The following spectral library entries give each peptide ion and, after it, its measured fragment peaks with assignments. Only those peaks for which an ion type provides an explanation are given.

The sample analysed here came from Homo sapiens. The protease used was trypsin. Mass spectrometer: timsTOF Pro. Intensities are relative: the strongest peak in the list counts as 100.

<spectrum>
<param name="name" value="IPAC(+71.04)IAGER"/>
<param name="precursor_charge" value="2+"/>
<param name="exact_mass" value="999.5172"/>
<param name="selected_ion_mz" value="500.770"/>
<mz_values>288.1362 343.1442 344.1573 360.1806 361.1832 415.1898 432.2206 444.2244 456.2292 545.3066 640.3470 701.3415 702.3287 719.3503 790.3862 870.4137 887.4395</mz_values>
<intensity_values>1 8 3 1 5 3 23 50 5 35 2 1 3 61 100 2 53</intensity_values>
<ion>"int C(+71.04)I" "int PAC(+71.04)" "y3-NH3" "y6++" "y3" "y4-NH3" "y4" "y8++" "b4" "y5" "b6" "y6-H2O" "y6-NH3" "y6" "y7" "y8-NH3" "y8"</ion>
</spectrum>
Est. probability: 0.99

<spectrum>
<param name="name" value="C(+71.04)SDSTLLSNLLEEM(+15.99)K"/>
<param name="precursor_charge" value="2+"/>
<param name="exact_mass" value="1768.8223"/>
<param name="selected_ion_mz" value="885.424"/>
<mz_values>262.0862 377.1134 405.1827 423.1936 436.1473 446.1344 464.1482 488.2378 534.2190 547.1862 552.2341 565.1988 650.2820 660.2660 665.3180 678.2770 763.3646 773.3489 778.4003 791.3608 853.4252 860.3741 876.4104 892.4449 915.4804 979.4763 1092.5601 1105.5095 1205.6406 1306.6874 1307.6877</mz_values>
<intensity_values>16 31 15 36 9 10 30 10 14 19 42 27 35 41 53 39 15 15 19 21 11 9 21 43 33 100 96 19 35 13 15</intensity_values>
<ion>"b2" "b3" "y3-H2O" "y3" "a4" "b4-H2O" "b4" "y4-CH4SO" "y4-H2O" "b5-H2O" "y4" "b5" "a6" "b6-H2O" "y5" "b6" "a7" "b7-H2O" "y6" "b7" "prec-CH4SO++" "b8-H2O" "prec-H2O++" "y7" "y8-CH4SO" "y8" "y9" "b10" "y10" "y11" "y11 13C"</ion>
</spectrum>
Est. probability: 0.99